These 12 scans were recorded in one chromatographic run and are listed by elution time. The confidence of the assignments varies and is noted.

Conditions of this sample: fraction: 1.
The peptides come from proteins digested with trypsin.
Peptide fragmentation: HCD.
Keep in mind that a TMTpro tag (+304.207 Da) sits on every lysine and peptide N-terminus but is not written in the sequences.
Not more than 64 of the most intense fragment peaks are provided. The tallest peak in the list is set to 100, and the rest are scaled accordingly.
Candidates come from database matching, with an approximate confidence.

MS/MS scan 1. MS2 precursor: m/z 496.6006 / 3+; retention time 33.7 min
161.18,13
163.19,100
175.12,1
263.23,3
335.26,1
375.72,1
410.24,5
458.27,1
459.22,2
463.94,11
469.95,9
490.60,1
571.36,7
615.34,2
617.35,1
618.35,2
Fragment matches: 175.12 (y(1) +R), 571.36 (y(5)), 375.72 (b(4)^2), 459.22 (b(5)^2 +S[Phospho]), 410.24 (b(5)-98^2), 463.94 (parent-98^3), 490.60 (parent-18^3)
Top candidate: TTSRS[Phospho]PVLSR [fair, 70%]

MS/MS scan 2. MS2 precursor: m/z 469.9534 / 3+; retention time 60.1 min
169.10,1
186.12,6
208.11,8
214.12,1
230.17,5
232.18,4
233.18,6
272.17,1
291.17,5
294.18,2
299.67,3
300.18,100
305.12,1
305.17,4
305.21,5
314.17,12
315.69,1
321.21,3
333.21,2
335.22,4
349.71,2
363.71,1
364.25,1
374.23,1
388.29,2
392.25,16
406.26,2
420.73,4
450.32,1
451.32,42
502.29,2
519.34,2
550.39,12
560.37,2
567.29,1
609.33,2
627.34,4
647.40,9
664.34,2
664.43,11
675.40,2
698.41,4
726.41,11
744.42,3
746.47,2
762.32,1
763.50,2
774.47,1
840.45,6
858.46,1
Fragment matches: 451.32 (y(1) +K), 550.39 (y(2) +V), 664.43 (y(3) +N), 763.50 (y(4) +V), 392.25 (b(1) +S), 744.42 (b(5)), 858.46 (b(6) +N), 647.40 (y(3)-17), 746.47 (y(4)-17), 627.34 (b(4)-18), 726.41 (b(5)-18), 840.45 (b(6)-18), 364.25 (a(1)), 305.21 (tag ion)
Top candidate: SS[Dehydrated]SPVNVK [tentative, 45%]; alternatively SSS[Dehydrated]PVNVK [tentative, 45%]
Localization is not certain.

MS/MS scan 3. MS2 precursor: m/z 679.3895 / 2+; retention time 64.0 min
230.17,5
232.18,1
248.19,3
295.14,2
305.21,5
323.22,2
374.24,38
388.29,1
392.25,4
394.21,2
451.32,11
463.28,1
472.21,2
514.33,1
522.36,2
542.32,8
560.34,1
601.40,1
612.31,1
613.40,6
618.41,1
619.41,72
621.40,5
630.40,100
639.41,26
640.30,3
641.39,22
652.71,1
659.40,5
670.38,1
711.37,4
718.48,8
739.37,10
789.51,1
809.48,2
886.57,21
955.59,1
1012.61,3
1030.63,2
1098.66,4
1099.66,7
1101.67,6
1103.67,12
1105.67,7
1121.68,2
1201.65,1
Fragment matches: 451.32 (y(1) +K), 522.36 (y(2) +A), 619.41 (y(3) +P), 718.48 (y(4) +V), 789.51 (y(5) +A), 886.57 (y(6) +P), 472.21 (b(1) +S[Phospho]), 640.30 (b(3) +PA), 739.37 (b(4) +V), 601.40 (y(3)-18), 542.32 (b(3)-98), 641.39 (b(4)-98), 809.48 (b(6)-98), 612.31 (a(3)), 711.37 (a(4)), 630.40 (parent-98^2), 670.38 (parent-18^2), 305.21 (tag ion)
Top candidate: S[Phospho]PAVPAK [firm, 99%]
Modified residues: phosphorylation on S1
Elemental formula: C46[13C]14H103N10[15N]4O18P
Theoretical neutral mass: 1356.7663 Da
Backbone bonds with an ion: 6 of 6

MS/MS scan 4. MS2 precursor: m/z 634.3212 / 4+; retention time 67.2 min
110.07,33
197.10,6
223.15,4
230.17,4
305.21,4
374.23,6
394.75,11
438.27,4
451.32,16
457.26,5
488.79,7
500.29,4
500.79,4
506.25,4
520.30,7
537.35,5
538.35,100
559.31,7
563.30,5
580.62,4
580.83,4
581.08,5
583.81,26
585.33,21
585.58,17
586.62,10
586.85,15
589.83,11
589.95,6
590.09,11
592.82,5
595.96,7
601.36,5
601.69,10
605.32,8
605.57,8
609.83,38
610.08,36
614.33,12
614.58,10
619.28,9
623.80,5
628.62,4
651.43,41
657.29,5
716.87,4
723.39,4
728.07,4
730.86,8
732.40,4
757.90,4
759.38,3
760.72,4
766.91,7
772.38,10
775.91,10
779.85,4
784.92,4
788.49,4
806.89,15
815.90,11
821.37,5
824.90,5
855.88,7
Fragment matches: 451.32 (y(1) +K), 538.35 (y(2) +S), 651.43 (y(3) +I), 788.49 (y(4) +H), 394.75 (y(4)^2), 438.27 (y(5)^2 +S), 488.79 (y(6)^2 +T), 586.85 (y(8)^2 +PV), 657.29 (b(3) +S[Phospho]AN), 506.25 (b(6)^2 +PTR), 779.85 (b(11)^2), 628.62 (b(14)^3 +TSH), 559.31 (b(3)-98), 457.26 (b(6)-98^2), 730.86 (b(11)-98^2), 821.37 (b(12)-18^2), 824.90 (b(13)-98^2), 609.83 (parent-98^4), 110.07 (immonium H), 305.21 (tag ion), 610.08 (parent-98^4 13C)
Top candidate: S[Phospho]ANPTRPSS[Phospho]PVTSHISK [good, 85%]; alternatively S[Phospho]ANPTRPS[Phospho]SPVTSHISK [speculative, 15%]
Localization is not certain.
Modified residues: phosphorylation on S1 and phosphorylation on S9
Elemental formula: C90[13C]14H176N26[15N]4O38P2
Theoretical neutral mass: 2533.2588 Da
Backbone bonds with an ion: 9 of 16

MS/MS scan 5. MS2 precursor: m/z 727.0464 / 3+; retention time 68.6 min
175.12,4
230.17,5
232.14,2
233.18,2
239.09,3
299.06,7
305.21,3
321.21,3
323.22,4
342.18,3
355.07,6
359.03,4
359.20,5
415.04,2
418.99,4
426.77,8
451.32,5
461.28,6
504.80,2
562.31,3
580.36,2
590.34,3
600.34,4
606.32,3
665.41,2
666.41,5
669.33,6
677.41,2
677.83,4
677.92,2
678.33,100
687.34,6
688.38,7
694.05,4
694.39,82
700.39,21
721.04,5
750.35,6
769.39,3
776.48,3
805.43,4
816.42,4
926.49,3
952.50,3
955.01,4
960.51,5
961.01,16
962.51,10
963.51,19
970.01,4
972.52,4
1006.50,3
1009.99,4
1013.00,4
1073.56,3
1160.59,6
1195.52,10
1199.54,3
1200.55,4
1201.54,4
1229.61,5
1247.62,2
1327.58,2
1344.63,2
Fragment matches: 175.12 (y(1) +R), 359.20 (y(3) +PS), 600.34 (y(5) +QL), 816.42 (y(7) +SE), 1073.56 (y(10) +GSI), 1160.59 (y(11) +S), 1327.58 (y(12) +S[Phospho]), 426.77 (b(2)^2 +KD), 342.18 (y(3)-17), 1229.61 (y(12)-98), 1344.63 (y(13)-98), 461.28 (b(3)-98^2), 504.80 (b(4)-98^2), 805.43 (b(10)-98^2), 694.39 (parent-98^3), 721.04 (parent-18^3), 305.21 (tag ion)
Top candidate: KDS[Phospho]SGSISEQLPSR [firm, 98%]
Modified residues: phosphorylation on S3
Elemental formula: C76[13C]14H154N21[15N]4O34P
Theoretical neutral mass: 2178.1179 Da
Backbone bonds with an ion: 7 of 13

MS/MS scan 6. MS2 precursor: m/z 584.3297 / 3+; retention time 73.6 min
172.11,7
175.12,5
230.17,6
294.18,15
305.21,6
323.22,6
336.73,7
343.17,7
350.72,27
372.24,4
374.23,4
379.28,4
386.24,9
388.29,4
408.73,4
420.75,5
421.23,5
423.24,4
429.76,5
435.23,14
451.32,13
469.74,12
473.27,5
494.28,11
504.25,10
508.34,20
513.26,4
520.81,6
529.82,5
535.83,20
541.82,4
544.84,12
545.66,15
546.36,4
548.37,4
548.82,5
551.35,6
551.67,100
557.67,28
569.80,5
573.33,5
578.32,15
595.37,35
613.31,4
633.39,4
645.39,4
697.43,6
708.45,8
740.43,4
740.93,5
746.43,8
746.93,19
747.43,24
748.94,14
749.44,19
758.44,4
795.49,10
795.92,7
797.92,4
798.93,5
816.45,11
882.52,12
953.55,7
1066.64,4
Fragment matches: 451.32 (y(1) +K), 508.34 (y(2) +G), 595.37 (y(3) +S), 708.45 (y(4) +L), 795.49 (y(5) +S), 882.52 (y(6) +S), 953.55 (y(7) +A), 1066.64 (y(8) +L), 343.17 (b(3)^2 +RGS[Phospho]), 435.23 (b(5)^2 +LA), 294.18 (b(3)-98^2), 350.72 (b(4)-98^2), 386.24 (b(5)-98^2), 429.76 (b(6)-98^2), 469.74 (b(6)-18^2), 473.27 (b(7)-98^2), 513.26 (b(7)-18^2), 529.82 (b(8)-98^2), 569.80 (b(8)-18^2), 573.33 (b(9)-98^2), 613.31 (b(9)-18^2), 551.67 (parent-98^3), 578.32 (parent-18^3), 305.21 (tag ion)
Top candidate: RGS[Phospho]LASSLSGK [firm, 98%]
Modified residues: phosphorylation on S3
Elemental formula: C59[13C]14H130N17[15N]4O25P
Theoretical neutral mass: 1749.9635 Da
Backbone bonds with an ion: 8 of 10

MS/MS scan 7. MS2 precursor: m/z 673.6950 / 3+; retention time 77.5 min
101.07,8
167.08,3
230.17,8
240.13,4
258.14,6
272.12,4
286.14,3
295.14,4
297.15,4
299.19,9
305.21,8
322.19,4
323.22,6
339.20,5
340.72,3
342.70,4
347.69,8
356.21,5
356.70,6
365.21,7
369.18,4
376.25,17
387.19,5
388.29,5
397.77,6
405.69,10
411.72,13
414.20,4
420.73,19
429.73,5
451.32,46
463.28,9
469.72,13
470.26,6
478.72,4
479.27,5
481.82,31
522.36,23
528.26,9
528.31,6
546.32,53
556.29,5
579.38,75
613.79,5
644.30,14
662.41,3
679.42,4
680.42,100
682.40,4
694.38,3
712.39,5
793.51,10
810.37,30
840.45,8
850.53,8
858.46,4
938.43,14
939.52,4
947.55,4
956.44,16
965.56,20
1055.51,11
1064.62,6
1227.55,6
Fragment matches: 451.32 (y(1) +K), 522.36 (y(2) +A), 579.38 (y(3) +G), 680.42 (y(4) +T), 340.72 (y(4)^2), 793.51 (y(5) +I), 850.53 (y(6) +G), 376.25 (b(1) +A), 463.28 (b(2) +S), 644.30 (b(3) +T[Phospho]), 956.44 (b(6) +PSQ), 1055.51 (b(7) +V), 662.41 (y(4)-18), 947.55 (y(7)-17), 546.32 (b(3)-98), 810.37 (b(5)-18), 858.46 (b(6)-98), 938.43 (b(6)-18), 101.07 (immonium Q), 305.21 (tag ion)
Top candidate: AST[Phospho]PSQVNGITGAK [firm, 98%]
Modified residues: phosphorylation on T3
Elemental formula: C71[13C]14H146N19[15N]4O30P
Theoretical neutral mass: 2018.0695 Da
Backbone bonds with an ion: 11 of 13

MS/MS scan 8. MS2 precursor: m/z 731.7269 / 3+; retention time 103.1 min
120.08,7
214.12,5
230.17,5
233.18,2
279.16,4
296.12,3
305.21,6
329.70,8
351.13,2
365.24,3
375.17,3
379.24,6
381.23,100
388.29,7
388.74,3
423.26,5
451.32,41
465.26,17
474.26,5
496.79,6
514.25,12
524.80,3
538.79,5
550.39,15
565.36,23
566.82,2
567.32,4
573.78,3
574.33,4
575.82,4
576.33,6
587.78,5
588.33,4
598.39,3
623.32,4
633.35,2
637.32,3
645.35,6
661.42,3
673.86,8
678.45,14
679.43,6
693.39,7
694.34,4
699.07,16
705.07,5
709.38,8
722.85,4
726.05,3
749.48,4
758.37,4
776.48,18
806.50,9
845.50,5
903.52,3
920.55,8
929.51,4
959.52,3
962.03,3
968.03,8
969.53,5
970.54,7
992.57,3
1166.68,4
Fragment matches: 451.32 (y(1) +K), 565.36 (y(2) +N), 678.45 (y(3) +L), 749.48 (y(4) +A), 806.50 (y(5) +G), 920.55 (y(6) +N), 1166.68 (y(8) +FV), 514.25 (b(6)^2), 587.78 (b(7)^2 +F), 637.32 (b(8)^2 +V), 694.34 (b(9)^2 +N), 722.85 (b(10)^2 +G), 758.37 (b(11)^2 +A), 661.42 (y(3)-17), 903.52 (y(6)-17), 329.70 (b(3)-98^2), 379.24 (b(4)-98^2), 929.51 (b(6)-98), 465.26 (b(6)-98^2), 538.79 (b(7)-98^2), 588.33 (b(8)-98^2), 645.35 (b(9)-98^2), 673.86 (b(10)-98^2), 709.38 (b(11)-98^2), 699.07 (parent-98^3), 726.05 (parent-17^3), 214.12 (VN internal), 120.08 (immonium F), 305.21 (tag ion)
Top candidate: RQS[Phospho]VGDFVNGALNK [good, 95%]
Modified residues: phosphorylation on S3
Elemental formula: C80[13C]14H156N23[15N]4O30P
Theoretical neutral mass: 2192.1600 Da
Backbone bonds with an ion: 8 of 13

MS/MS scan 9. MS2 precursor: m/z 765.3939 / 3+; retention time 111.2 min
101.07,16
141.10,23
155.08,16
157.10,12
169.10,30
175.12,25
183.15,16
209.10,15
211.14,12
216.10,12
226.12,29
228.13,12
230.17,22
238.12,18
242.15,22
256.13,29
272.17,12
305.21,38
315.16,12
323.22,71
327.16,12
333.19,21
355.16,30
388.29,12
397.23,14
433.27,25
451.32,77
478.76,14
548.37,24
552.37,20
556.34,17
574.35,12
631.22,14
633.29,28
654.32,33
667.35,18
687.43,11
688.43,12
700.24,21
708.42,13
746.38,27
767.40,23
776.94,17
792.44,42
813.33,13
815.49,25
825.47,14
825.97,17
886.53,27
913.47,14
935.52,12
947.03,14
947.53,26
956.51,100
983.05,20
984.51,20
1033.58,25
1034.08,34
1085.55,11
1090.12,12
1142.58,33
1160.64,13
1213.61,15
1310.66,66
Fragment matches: 175.12 (y(1) +R), 333.19 (y(3) +SA), 633.29 (y(6) +AND), 746.38 (y(7) +L), 956.51 (y(9) +PL), 478.76 (y(9)^2), 1085.55 (y(10) +E), 1142.58 (y(11) +G), 1213.61 (y(12) +A), 1310.66 (y(13) +P), 913.47 (b(5)), 984.51 (b(6) +A), 216.10 (y(4)-17^2), 574.35 (b(3)-98), 654.32 (b(3)-18), 687.43 (b(4)-98), 767.40 (b(4)-18), 815.49 (b(5)-98), 886.53 (b(6)-98), 226.12 (PAG internal), 355.16 (PAGE internal), 101.07 (immonium Q), 305.21 (tag ion)
Top candidate: S[Phospho]VTIQAPAGEPLLANDSAR [fair, 75%]; alternatively SVT[Phospho]IQAPAGEPLLANDSAR [speculative, 10%]
Localization is not certain.

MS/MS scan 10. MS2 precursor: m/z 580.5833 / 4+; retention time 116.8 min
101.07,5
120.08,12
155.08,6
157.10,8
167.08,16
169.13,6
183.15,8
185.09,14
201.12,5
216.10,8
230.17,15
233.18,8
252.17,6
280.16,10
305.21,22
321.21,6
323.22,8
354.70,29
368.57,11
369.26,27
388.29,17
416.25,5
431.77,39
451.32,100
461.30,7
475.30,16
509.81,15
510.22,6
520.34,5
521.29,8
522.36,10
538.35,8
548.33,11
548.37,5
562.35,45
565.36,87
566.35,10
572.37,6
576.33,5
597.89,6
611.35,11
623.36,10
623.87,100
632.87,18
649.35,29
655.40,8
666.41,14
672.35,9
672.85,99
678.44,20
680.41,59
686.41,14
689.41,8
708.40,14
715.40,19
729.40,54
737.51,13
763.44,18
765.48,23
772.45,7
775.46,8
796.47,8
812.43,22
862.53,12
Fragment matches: 451.32 (y(1) +K), 565.36 (y(2) +N), 678.44 (y(3) +L), 765.48 (y(4) +S), 862.53 (y(5) +P), 431.77 (y(5)^2), 737.51 (b(1) +K), 369.26 (b(1)^2), 475.30 (b(3)^2 +PD), 672.85 (b(6)^2 +S[Phospho]LD), 729.40 (b(7)^2 +L), 548.33 (y(2)-17), 509.81 (b(4)-98^2), 566.35 (b(5)-98^2), 623.87 (b(6)-98^2), 680.41 (b(7)-98^2), 772.45 (b(9)-98^2), 812.43 (b(9)-18^2), 576.33 (parent-17^4), 157.10 (PS-28 internal), 167.08 (PS-18 internal), 185.09 (PS internal), 201.12 (SL internal), 305.21 (tag ion)
Top candidate: KPDS[Phospho]LDLPSLNK [firm, 99%]
Modified residues: phosphorylation on S4
Elemental formula: C82[13C]21H175N18[15N]6O32P
Theoretical neutral mass: 2318.3068 Da
Backbone bonds with an ion: 8 of 11

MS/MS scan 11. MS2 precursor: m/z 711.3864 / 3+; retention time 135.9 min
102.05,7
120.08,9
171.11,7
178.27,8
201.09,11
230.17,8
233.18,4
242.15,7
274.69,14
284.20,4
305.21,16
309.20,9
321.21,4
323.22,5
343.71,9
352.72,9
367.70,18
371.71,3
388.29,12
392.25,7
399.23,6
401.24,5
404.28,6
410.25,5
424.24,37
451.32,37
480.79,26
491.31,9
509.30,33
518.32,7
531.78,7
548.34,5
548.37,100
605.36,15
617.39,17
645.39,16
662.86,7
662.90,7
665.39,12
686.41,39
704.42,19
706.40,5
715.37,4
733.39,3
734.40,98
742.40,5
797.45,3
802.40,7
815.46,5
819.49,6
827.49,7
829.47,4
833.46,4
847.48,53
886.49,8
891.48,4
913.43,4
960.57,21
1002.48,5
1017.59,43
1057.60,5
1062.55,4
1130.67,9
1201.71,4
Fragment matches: 451.32 (y(1) +K), 548.37 (y(2) +P), 274.69 (y(2)^2), 715.37 (y(3) +S[Phospho]), 802.40 (y(4) +S), 1002.48 (y(6) +AE), 392.25 (b(1) +S), 491.31 (b(2) +V), 605.36 (b(3) +N), 734.40 (b(4) +E), 847.48 (b(5) +I), 960.57 (b(6) +L), 1017.59 (b(7) +G), 1130.67 (b(8) +L), 1201.71 (b(9) +A), 617.39 (y(3)-98), 309.20 (y(3)-98^2), 704.42 (y(4)-98), 352.72 (y(4)-98^2), 833.46 (y(5)-98), 913.43 (y(5)-18), 509.30 (y(7)-98^2), 829.47 (b(5)-18), 706.40 (a(4)), 819.49 (a(5)), 171.11 (LG internal), 201.09 (AE internal), 242.15 (GLA internal), 284.20 (ILG internal), 102.05 (immonium E), 305.21 (tag ion)
Top candidate: SVNEILGLAESS[Phospho]PK [firm, 99%]
Modified residues: phosphorylation on S12
Elemental formula: C78[13C]14H157N18[15N]4O32P
Theoretical neutral mass: 2131.1423 Da
Backbone bonds with an ion: 13 of 13

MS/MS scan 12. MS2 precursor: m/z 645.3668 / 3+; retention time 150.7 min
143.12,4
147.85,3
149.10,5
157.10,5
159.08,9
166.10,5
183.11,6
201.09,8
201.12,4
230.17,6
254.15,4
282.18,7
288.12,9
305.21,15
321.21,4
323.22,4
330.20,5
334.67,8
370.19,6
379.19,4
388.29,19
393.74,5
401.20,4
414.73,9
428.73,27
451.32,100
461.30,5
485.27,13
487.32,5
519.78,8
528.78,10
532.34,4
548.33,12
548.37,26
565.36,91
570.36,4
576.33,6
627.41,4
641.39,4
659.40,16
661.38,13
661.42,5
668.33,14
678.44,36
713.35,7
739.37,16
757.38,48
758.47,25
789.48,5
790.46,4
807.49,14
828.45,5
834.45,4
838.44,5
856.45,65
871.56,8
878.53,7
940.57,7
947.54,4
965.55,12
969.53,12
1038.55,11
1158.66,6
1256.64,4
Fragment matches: 451.32 (y(1) +K), 565.36 (y(2) +N), 678.44 (y(3) +L), 807.49 (y(4) +E), 878.53 (y(5) +A), 965.55 (y(6) +S), 757.38 (b(4)), 856.45 (b(5) +V), 969.53 (b(6) +L), 1256.64 (b(9) +SAE), 548.33 (y(2)-17), 661.42 (y(3)-17), 789.48 (y(4)-18), 790.46 (y(4)-17), 947.54 (y(6)-18), 487.32 (b(2)-98), 668.33 (b(3)-18), 659.40 (b(4)-98), 739.37 (b(4)-18), 758.47 (b(5)-98), 838.44 (b(5)-18), 871.56 (b(6)-98), 1038.55 (b(7)-18), 1158.66 (b(9)-98), 828.45 (a(5)), 159.08 (SA internal), 183.11 (LS-18 internal), 201.09 (AE internal), 201.12 (LS internal), 288.12 (SAE internal), 401.20 (LSAE internal), 305.21 (tag ion)
Top candidate: S[Phospho]LTAVLSAELNK [good, 90%]
Modified residues: phosphorylation on S1
Elemental formula: C70[13C]14H147N16[15N]4O28P
Theoretical neutral mass: 1933.0782 Da
Backbone bonds with an ion: 8 of 11